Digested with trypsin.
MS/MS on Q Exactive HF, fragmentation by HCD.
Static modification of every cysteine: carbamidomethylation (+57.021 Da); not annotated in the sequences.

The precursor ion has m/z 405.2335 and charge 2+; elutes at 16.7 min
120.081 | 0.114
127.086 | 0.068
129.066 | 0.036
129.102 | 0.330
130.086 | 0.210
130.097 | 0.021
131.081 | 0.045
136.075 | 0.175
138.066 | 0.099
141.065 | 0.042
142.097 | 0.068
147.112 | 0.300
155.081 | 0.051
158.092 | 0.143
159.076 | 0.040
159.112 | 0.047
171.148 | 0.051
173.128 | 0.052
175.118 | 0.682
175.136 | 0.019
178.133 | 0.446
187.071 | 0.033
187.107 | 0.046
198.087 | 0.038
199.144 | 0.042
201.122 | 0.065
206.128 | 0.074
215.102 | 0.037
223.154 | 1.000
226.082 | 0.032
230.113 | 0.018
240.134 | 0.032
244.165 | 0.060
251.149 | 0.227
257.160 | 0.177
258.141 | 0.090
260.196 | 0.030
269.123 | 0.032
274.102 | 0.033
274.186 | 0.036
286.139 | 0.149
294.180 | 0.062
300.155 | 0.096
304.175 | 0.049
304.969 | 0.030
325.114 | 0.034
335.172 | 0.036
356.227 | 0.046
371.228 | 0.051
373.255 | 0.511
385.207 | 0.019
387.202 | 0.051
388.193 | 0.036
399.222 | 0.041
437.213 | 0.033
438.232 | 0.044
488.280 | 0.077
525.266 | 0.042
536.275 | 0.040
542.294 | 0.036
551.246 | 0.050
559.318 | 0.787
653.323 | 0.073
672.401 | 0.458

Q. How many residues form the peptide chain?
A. A total of 7 residues.

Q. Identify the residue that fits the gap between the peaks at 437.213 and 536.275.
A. Spacing 99.062 -> valine (V), residue mass 99.068.

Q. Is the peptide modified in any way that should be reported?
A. The answer is no.

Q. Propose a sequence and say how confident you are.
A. HIADVVR 99%

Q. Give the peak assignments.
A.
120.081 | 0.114 none
127.086 | 0.068 none
129.066 | 0.036 none
129.102 | 0.330 none
130.086 | 0.210 none
130.097 | 0.021 none
131.081 | 0.045 none
136.075 | 0.175 none
138.066 | 0.099 none
141.065 | 0.042 none
142.097 | 0.068 none
147.112 | 0.300 none
155.081 | 0.051 none
158.092 | 0.143 y1-NH3
159.076 | 0.040 int(AD-CO)
159.112 | 0.047 none
171.148 | 0.051 int(VV-CO)
173.128 | 0.052 none
175.118 | 0.682 y1
175.136 | 0.019 none
178.133 | 0.446 none
187.071 | 0.033 int(AD)
187.107 | 0.046 int(DV-CO)
198.087 | 0.038 none
199.144 | 0.042 int(VV)
201.122 | 0.065 none
206.128 | 0.074 none
215.102 | 0.037 int(DV)
223.154 | 1.000 a2
226.082 | 0.032 none
230.113 | 0.018 none
240.134 | 0.032 none
244.165 | 0.060 none
251.149 | 0.227 b2
257.160 | 0.177 y2-NH3
258.141 | 0.090 none
260.196 | 0.030 none
269.123 | 0.032 none
274.102 | 0.033 none
274.186 | 0.036 y2
286.139 | 0.149 int(ADV)
294.180 | 0.062 none
300.155 | 0.096 int(IAD)
304.175 | 0.049 b3-H2O
304.969 | 0.030 none
325.114 | 0.034 none
335.172 | 0.036 none
356.227 | 0.046 y3-NH3
371.228 | 0.051 none
373.255 | 0.511 y3
385.207 | 0.019 int(ADVV)
387.202 | 0.051 none
388.193 | 0.036 none
399.222 | 0.041 int(IADV)
437.213 | 0.033 b4
438.232 | 0.044 none
488.280 | 0.077 y4
525.266 | 0.042 none
536.275 | 0.040 b5
542.294 | 0.036 y5-NH3
551.246 | 0.050 none
559.318 | 0.787 y5
653.323 | 0.073 none
672.401 | 0.458 y6

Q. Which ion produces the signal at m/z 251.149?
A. What appears at m/z 251.149 is b2, namely the first 2 residues (HI), charge 1+.